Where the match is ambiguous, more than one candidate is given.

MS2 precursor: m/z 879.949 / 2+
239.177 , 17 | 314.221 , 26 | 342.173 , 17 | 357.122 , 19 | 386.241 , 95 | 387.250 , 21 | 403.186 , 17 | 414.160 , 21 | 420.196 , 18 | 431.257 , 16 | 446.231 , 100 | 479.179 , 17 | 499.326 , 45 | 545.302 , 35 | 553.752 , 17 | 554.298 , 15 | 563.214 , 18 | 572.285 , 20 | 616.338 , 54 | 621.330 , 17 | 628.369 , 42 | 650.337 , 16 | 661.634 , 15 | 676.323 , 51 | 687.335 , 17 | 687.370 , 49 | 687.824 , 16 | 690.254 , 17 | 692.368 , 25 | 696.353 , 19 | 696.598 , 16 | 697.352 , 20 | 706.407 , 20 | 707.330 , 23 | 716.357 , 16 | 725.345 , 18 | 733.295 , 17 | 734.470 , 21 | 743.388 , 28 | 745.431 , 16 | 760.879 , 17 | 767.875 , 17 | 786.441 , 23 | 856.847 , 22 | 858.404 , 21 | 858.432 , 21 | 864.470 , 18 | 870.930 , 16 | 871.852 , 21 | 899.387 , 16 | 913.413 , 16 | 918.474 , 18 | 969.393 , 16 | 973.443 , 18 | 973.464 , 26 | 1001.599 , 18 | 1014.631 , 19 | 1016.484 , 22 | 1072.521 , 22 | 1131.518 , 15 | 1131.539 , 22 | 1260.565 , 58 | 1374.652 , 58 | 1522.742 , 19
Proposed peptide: [Delta:H(2)C(2)]-VIFLEDDDVAAVVDGR (confidence 0.90)
Modifications: an acetaldehyde adduct on the N-terminus
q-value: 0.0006
Protein's organism: Homo sapiens
Precursor neutral mass: 1757.883 Da
Residues whose order the peaks leave open: V1-I2, V13-R16
What each peak is:
y4: 446.231
y5 +V: 545.302
y6 +A: 616.338
y7 +A: 687.370
y8 +V: 786.441
y10 +DD: 1016.484
y11 +D: 1131.518
y12 +E: 1260.565
y13++ +L: 687.335
y14++ +F: 760.879
b2 +[Delta:H(2)C(2)]-VI: 239.177
b3 +F: 386.241
b4 +L: 499.326
b5 +E: 628.369
b6 +D: 743.388
b7 +D: 858.432
b8 +D: 973.443
b9 +V: 1072.521
precursor-H2O++: 870.930

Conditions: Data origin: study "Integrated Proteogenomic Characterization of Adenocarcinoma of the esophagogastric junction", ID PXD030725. This one is from Homo sapiens. Experimental condition: material: esophagogastric junction tissue. Digestion enzyme: trypsin. The measurements were made on autoflex.